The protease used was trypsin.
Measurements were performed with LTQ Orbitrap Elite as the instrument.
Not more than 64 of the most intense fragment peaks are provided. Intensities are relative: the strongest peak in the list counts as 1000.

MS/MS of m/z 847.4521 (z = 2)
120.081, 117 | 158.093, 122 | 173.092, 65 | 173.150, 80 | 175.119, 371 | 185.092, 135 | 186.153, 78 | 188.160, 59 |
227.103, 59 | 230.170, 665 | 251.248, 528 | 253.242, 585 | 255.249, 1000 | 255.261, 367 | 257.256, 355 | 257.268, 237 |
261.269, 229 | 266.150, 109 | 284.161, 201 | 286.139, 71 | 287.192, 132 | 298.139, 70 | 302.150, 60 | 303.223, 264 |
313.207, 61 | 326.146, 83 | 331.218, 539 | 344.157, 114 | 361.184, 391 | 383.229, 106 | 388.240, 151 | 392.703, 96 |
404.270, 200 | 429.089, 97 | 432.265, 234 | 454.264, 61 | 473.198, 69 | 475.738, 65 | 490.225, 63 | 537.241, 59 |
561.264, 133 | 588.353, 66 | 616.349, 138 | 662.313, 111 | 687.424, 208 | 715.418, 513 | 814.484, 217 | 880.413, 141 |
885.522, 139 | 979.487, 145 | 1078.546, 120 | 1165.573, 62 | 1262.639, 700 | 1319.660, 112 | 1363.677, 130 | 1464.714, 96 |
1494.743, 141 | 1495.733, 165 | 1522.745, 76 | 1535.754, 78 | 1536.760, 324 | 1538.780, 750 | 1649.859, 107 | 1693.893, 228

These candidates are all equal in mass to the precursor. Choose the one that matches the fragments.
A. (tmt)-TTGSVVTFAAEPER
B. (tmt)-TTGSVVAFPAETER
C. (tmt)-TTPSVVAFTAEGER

Option: C; peptide: (tmt)-TTPSVVAFTAEGER.

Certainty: secure
Annotation: 120.081 imm. F, 158.093 y1-NH3+, 175.119 y1+, 230.170 cleaved tag, 266.150 internal PSV-H2O, 284.161 internal PSV, 286.139 internal TPS, 303.223 a1+, 331.218 b1+, 344.157 y3-NH3+, 361.184 y3+, 383.229 internal PSVV, 404.270 a2+, 432.265 b2+, 454.264 internal PSVVA, 473.198 y4-NH3+, 490.225 y4+, 561.264 y5+, 588.353 a4+, 616.349 b4+, 662.313 y6+, 687.424 a5+, 715.418 b5+, 814.484 b6+, 880.413 y8+, 885.522 b7+, 979.487 y9+, 1078.546 y10+, 1165.573 y11+, 1262.639 y12+, 1363.677 y13+, 1693.893 precursor+